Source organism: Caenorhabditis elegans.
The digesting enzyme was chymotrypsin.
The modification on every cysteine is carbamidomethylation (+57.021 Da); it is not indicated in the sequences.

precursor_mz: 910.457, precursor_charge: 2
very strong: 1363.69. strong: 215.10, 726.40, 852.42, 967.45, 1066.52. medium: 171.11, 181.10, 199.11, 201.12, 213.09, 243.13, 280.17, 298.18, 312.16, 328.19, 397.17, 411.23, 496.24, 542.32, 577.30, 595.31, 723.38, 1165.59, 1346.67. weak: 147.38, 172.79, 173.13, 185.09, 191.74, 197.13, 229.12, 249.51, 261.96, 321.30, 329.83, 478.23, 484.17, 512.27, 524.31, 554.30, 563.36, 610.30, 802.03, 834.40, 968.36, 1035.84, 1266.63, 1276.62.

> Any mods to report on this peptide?
No, there is none to report.

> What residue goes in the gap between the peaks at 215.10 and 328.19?
Peak-to-peak difference 113.09; matches leucine or isoleucine (L/I), residue mass 113.08.

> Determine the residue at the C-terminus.
Tyrosine (Y).

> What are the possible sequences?
VDLEPTVVDEIRTGNY (99%)

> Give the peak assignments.
y5+ = 610.30 | y6+ = 723.38 | y7+ = 852.42 | y8+ = 967.45 | y9+ = 1066.52 | y10+ = 1165.59 | y11+ = 1266.63 | y12+ = 1363.69 | b2+ = 215.10 | b3+ = 328.19 | y12-NH3+ = 1346.67 | int(PT-CO) = 171.11 | int(TV-CO) = 173.13 | int(PT-H2O) = 181.10 | int(PT) = 199.11 | int(TV) = 201.12 | int(DL) = 229.12 | int(LE) = 243.13 | int(PTV-H2O) = 280.17 | int(PTV) = 298.18

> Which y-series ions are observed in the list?
y5, y6, y7, y8, y9, y10, y11 and y12.

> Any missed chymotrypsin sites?
Yes, 1; the enzyme did not cut after L3.

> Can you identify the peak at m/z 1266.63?
The peak at m/z 1266.63 is y11+: the last 11 residues (TVVDEIRTGNY), charge 1+.